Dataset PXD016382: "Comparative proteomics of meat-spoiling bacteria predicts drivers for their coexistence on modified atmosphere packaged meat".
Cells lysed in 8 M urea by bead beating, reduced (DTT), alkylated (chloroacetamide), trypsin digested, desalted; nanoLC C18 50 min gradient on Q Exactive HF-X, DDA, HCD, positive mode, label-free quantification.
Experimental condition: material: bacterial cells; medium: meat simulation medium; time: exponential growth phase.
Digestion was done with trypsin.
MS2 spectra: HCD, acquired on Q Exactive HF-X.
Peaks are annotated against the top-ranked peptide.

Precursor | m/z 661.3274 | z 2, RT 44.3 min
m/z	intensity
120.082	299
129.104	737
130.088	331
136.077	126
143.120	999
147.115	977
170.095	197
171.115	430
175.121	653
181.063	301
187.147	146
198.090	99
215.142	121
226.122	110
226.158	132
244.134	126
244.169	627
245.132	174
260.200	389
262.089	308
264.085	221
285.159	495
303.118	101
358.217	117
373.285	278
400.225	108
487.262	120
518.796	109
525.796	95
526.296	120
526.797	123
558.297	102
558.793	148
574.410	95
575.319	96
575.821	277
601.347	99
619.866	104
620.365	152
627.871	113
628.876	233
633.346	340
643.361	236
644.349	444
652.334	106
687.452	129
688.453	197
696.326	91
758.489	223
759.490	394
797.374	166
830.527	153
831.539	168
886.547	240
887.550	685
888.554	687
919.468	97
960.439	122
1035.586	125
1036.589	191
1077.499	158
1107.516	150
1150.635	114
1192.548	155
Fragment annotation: 147.12: y1 +K; 696.33: y6; 797.37: y7 +T; 960.44: y8 +Y; 1107.52: y9 +F; 215.14: b2 +IT; 129.10: y1-H2O; 130.09: y1-NH3; 187.15: a2; 120.08: immonium F; 136.08: immonium Y
ID: ITFYTGEAEYK, probability 99%
Calculated monoisotopic mass: 1320.6238 Da
Bond coverage: 5 of 10
Precursor neutral mass: 1320.640 Da